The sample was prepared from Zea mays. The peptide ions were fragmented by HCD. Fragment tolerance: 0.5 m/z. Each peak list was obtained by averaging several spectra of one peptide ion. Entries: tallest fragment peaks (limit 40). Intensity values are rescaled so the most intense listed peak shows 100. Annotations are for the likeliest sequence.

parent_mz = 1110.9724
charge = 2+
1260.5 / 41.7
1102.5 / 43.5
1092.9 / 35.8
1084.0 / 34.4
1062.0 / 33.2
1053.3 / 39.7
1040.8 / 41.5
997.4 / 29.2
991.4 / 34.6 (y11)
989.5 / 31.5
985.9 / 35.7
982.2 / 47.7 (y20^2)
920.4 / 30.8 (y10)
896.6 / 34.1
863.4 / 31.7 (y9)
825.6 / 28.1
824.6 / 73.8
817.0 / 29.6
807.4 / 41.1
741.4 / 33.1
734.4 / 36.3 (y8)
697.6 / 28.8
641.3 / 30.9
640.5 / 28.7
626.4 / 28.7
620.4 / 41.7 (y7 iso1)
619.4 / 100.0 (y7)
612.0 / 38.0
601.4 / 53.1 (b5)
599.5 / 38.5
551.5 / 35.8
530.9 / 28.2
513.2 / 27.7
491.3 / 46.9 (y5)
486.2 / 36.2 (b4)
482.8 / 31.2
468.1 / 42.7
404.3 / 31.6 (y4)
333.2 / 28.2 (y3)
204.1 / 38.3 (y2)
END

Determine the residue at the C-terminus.
The residue is lysine (K).

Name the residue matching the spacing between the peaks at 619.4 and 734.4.
Delta = 115.0; match: aspartate (D) (residue mass 115.0).

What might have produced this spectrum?
EEKVDAEDANEAGEDGASAEGK (0.99)

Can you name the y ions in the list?
y2, y3, y4, y5, y7, y8, y9, y10, y11 and y20.

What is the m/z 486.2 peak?
The signal at m/z 486.2 corresponds to b4, namely the first 4 residues (EEKV), charge 1+.

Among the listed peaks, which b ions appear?
b4 and b5.

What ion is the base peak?
m/z 619.4, ion y7, the last 7 residues (GASAEGK), charge 1+.